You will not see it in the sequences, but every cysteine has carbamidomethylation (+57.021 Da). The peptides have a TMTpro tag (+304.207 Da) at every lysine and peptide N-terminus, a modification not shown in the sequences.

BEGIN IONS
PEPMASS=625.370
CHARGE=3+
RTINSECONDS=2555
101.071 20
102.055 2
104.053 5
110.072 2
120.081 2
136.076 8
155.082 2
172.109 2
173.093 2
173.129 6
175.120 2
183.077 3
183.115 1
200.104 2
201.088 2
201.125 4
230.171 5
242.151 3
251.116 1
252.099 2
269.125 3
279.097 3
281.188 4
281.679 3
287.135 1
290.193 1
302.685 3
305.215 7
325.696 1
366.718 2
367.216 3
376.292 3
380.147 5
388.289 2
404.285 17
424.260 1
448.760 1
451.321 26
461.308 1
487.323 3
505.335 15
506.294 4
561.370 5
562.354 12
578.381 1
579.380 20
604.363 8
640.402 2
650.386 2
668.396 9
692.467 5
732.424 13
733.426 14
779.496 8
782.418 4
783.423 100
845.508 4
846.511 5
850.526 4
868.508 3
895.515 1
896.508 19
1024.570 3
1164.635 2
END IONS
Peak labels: 451.321 (y1) | 579.380 (y2) | 290.193 (y2 2+) | 692.467 (y3) | 779.496 (y4) | 404.285 (b1) | 505.335 (b2) | 668.396 (b3) | 783.423 (b4) | 896.508 (b5) | 1024.570 (b6) | 561.370 (y2-H2O) | 562.354 (y2-NH3) | 281.679 (y2-NH3 2+) | 487.323 (b2-H2O) | 650.386 (b3-H2O) | 1164.635 (b8-H2O) | 376.292 (a1) | 640.402 (a3) | 868.508 (a5) | 172.109 (QA-CO internal) | 173.129 (SL-CO internal) | 183.115 (SL-H2O internal) | 200.104 (QA internal) | 201.125 (SL internal) | 242.151 (IQ internal) | 269.125 (QAS-H2O internal) | 279.097 (YD internal) | 287.135 (QAS internal) | 380.147 (TYD internal) | 101.071 (Q immonium) | 136.076 (Y immonium) | 305.215 (whole tag)
Candidate: VTYDIQASLQK, 99%
Share of listed intensity explained: 75%; From protein: AP-3 complex subunit delta-1 (Ap3d1, O54774); Position in protein: 979-989; Measured neutral mass: 1873.088 Da; Order not shown by the fragments: none

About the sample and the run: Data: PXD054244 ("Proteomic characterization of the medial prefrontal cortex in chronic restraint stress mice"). Sample source (organism): Mus musculus. Recorded for this sample: material: medial prefrontal cortex. Enzymatic digestion was performed using trypsin. What were the spectra measured on? Orbitrap Fusion Lumos.